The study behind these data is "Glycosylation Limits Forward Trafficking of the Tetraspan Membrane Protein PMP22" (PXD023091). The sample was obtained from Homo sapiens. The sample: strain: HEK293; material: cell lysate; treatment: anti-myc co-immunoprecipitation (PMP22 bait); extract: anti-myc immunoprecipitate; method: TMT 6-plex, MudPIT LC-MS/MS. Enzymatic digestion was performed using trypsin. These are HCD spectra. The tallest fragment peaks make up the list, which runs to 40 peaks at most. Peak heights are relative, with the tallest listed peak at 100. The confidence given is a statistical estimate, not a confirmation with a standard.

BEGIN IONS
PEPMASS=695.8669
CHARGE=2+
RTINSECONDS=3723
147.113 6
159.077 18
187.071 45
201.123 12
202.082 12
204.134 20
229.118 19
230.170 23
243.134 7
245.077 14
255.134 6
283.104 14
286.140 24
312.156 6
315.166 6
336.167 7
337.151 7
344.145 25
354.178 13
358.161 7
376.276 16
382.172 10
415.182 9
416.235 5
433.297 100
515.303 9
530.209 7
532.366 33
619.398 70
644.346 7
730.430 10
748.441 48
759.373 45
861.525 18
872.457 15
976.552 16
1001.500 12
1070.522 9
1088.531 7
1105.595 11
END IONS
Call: DAVEDLESVGK[TMT6plex]
Estimated probability: 99%
Other possibilities: none close
Modifications: a TMT 6/10/11-plex tag on K11
Formula: C56[13C]4H100N13[15N]O23
Precursor mass error: +0.2 ppm
Explained intensity: 71%
Backbone bonds with an ion: 9 of 10
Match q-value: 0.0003
Protein: Dermcidin (DCD, P81605)
Location: 86-96
Order taken from the database: D1-A2
What each peak is: {"a2": 159.077, "b2": 187.071, "int(VE-CO)": 201.123, "int(VE)": 229.118, "whole tag": 230.170, "int(LE)": 243.134, "int(ED)": 245.077, "b3": 286.140, "int(VED)": 344.145, "int(EDL)": 358.161, "y1": 376.276, "b4": 415.182, "y2": 433.297, "b5": 530.209, "y3": 532.366, "y4": 619.398, "y5-H2O": 730.430, "y5": 748.441, "y6": 861.525, "y7": 976.552, "y8": 1105.595}